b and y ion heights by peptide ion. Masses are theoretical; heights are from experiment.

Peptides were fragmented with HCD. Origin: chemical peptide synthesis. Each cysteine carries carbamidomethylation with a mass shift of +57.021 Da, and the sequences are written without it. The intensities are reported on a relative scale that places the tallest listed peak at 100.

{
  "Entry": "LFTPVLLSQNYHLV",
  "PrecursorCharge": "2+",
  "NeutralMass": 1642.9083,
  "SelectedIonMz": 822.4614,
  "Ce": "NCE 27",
  "moz": [231.170,261.160,362.207,368.229,531.293,543.801,558.329,593.335,641.861,645.336,671.413,692.385,707.380,763.922,773.394,784.497,860.426,871.529,973.510,1086.594,1185.663,1282.715,1383.763],
  "ab": [2,47,30,9,4,1,8,2,100,8,9,46,1,1,8,5,47,1,38,35,8,60,13],
  "label": ["y2","b2","b3","y3","y4","y9 2+","b5","y10 2+","y11 2+","y5","b6","y12 2+","b12 2+","b13 2+","y6","b7","y7","b8","y8","y9","y10","y11","y12"]
}

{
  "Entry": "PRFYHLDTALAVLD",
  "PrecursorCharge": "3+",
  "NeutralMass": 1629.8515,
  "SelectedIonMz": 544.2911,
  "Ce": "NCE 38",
  "moz": [134.045,247.129,351.180,407.722,465.235,515.759,551.277,607.819,643.338,701.352,814.436,1101.548,1285.669],
  "ab": [24,30,11,9,33,50,100,47,26,12,9,9,4],
  "label": ["y1","y2","b5 2+","b6 2+","b7 2+","b8 2+","b9 2+","b10 2+","b11 2+","b5","b6","b9","b11"]
}

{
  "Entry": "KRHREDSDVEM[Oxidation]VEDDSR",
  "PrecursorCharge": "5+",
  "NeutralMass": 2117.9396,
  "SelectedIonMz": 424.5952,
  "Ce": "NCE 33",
  "moz": [175.119,262.151,274.816,342.169,375.192,377.178,411.720,418.206,455.236,467.218,492.205,512.750,562.284,621.247,626.805,700.323,720.316],
  "ab": [39,70,2,12,6,16,8,4,3,2,34,100,40,16,52,8,3],
  "label": ["y1","y2","b6 3+","b8 3+","b9 3+","y3","b6 2+","b10 3+","b7 2+","b11 3+","y4","b8 2+","b9 2+","y5","b10 2+","b11 2+","y6"]
}

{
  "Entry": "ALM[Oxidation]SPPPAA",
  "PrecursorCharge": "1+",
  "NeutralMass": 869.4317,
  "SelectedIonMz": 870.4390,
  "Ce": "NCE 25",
  "moz": [258.145,332.164,355.198,419.196,452.250,516.249,539.282,613.301,686.318,710.354,781.391,799.402],
  "ab": [2,1,12,3,100,8,12,5,2,1,8,1],
  "label": ["y3","b3","y4","b4","y5","b5","y6","b6","y7","b7","b8","y8"]
}

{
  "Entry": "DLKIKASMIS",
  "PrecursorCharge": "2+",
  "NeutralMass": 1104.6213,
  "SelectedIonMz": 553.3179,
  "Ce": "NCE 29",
  "moz": [106.050,219.134,229.118,357.213,378.734,439.262,444.255,470.297,495.804,500.797,598.392,636.339,669.429,749.423,756.461,877.518,887.502,1000.586],
  "ab": [92,85,64,16,6,72,46,50,78,100,9,39,16,91,19,36,98,19],
  "label": ["y1","y2","b2","b3","b7 2+","y8 2+","b8 2+","b4","y9 2+","b9 2+","b5","y6","b6","y7","b7","y8","b8","b9"]
}

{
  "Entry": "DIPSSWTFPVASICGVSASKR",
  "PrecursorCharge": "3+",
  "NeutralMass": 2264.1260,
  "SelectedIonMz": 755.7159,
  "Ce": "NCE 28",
  "moz": [175.119,229.118,274.661,326.171,352.706,390.246,432.721,461.283,489.263,532.779,548.315,568.298,647.383,666.359,704.405,739.893,790.417,864.436,883.456,926.972,970.488,977.520,1019.015,1064.552,1135.589,1331.710],
  "ab": [24,25,3,5,4,4,16,7,6,9,20,10,7,100,31,66,63,54,37,54,52,14,81,18,16,21],
  "label": ["y1","b2","y5 2+","b3","y7 2+","y3","y8 2+","y4","y9 2+","y10 2+","y5","y11 2+","y6","y13 2+","y7","y14 2+","y15 2+","y8","y16 2+","y17 2+","y18 2+","y9","y19 2+","y10","y11","y13"]
}

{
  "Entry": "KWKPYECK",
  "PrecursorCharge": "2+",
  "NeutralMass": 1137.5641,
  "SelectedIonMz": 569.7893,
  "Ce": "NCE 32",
  "moz": [147.113,307.143,315.182,443.277,505.742,599.249,696.302,824.397,1010.476],
  "ab": [32,38,29,12,15,13,100,50,41],
  "label": ["y1","y2","b2","b3","y7 2+","y4","y5","y6","y7"]
}

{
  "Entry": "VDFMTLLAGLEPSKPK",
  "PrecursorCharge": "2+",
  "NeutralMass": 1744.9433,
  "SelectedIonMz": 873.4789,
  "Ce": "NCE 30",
  "moz": [147.113,215.103,244.166,362.171,556.345,707.343,855.493,926.531,948.486,1039.615,1152.699,1190.613,1253.746],
  "ab": [16,19,42,45,47,20,95,100,26,56,25,18,24],
  "label": ["y1","b2","y2","b3","y5","b6","y8","y9","b9","y10","y11","b11","y12"]
}

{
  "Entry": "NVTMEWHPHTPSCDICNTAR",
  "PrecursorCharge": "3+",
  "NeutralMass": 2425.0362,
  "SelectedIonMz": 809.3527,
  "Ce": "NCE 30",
  "moz": [214.119,315.166,597.255,621.277,647.779,716.309,734.361,764.835,926.404,990.926,1056.446,1096.451,1106.970,1193.504,1294.551,1528.663],
  "ab": [59,8,11,12,9,9,21,51,24,12,34,10,100,66,12,46],
  "label": ["b2","b3","y10 2+","y5","y11 2+","y12 2+","y6","y13 2+","y15 2+","y16 2+","y17 2+","y9","y18 2+","y10","y11","y13"]
}

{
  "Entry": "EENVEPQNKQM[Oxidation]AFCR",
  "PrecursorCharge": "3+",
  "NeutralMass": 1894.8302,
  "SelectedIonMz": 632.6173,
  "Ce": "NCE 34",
  "moz": [175.119,259.092,335.150,373.135,414.678,472.204,478.726,482.218,535.747,553.255,598.781,599.776,648.303,700.291,712.824,762.358,819.380,828.349,883.901,956.444,1070.487,1198.546,1295.598,1424.641],
  "ab": [13,21,13,18,1,5,6,18,13,27,12,10,100,18,8,3,4,23,1,8,16,3,7,1],
  "label": ["y1","b2","y2","b3","y6 2+","b4","y7 2+","y3","y8 2+","y4","b10 2+","y9 2+","y10 2+","y5","y11 2+","y12 2+","y13 2+","y6","y14 2+","y7","y8","y9","y10","y11"]
}

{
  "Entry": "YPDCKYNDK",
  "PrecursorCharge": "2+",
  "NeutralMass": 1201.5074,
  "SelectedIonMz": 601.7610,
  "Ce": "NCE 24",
  "moz": [147.113,261.123,262.140,376.150,414.189,471.703,520.229,528.708,536.181,539.246,664.276,667.341,827.372,941.382,942.399,1039.451,1056.409],
  "ab": [10,9,4,9,5,31,100,4,2,6,4,3,14,4,22,8,11],
  "label": ["y1","b2","y2","b3","y6 2+","y7 2+","y8 2+","b8 2+","b4","y4","b5","y5","y6","b7","y7","y8","b8"]
}

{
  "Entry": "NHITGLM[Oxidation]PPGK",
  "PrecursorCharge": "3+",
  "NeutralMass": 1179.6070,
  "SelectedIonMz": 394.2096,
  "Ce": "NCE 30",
  "moz": [147.113,199.624,204.134,252.109,301.187,365.193,398.240,466.241,523.262,533.789,545.275,636.346],
  "ab": [18,6,15,36,62,24,100,5,51,13,10,58],
  "label": ["y1","y4 2+","y2","b2","y3","b3","y4","b4","b5","y10 2+","y5","b6"]
}

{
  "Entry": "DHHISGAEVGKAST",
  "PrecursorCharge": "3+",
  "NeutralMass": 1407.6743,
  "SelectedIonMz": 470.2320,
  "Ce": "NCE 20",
  "moz": [120.066,207.098,252.122,253.093,278.135,281.663,295.638,324.148,346.185,359.667,381.703,390.152,406.230,424.188,453.730,463.251,473.723,502.233,503.236,510.272,562.320,566.281,578.801,590.268,601.799,645.315,647.290,691.362,718.327,762.399,819.421,847.369,906.453,946.438,1003.459],
  "ab": [8,3,1,3,2,21,11,9,8,42,3,8,4,99,2,100,41,2,10,2,56,2,2,6,5,13,8,22,22,2,6,44,2,1,1],
  "label": ["y1","y2","b4 2+","b2","y3","y6 2+","b5 2+","b6 2+","y7 2+","b7 2+","y8 2+","b3","y4","b8 2+","y10 2+","y5","b9 2+","b10 2+","b4","y11 2+","y6","b11 2+","y12 2+","b5","b12 2+","b13 2+","b6","y7","b7","y8","y9","b8","y10","b9","b10"]
}

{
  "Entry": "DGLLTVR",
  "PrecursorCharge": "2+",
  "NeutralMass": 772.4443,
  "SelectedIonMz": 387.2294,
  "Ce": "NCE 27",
  "moz": [173.056,175.119,244.663,274.187,286.140,301.205,375.235,399.224,488.319,500.271,601.403,658.425],
  "ab": [8,9,2,6,18,1,54,1,100,1,10,2],
  "label": ["b2","y1","y4 2+","y2","b3","y5 2+","y3","b4","y4","b5","y5","y6"]
}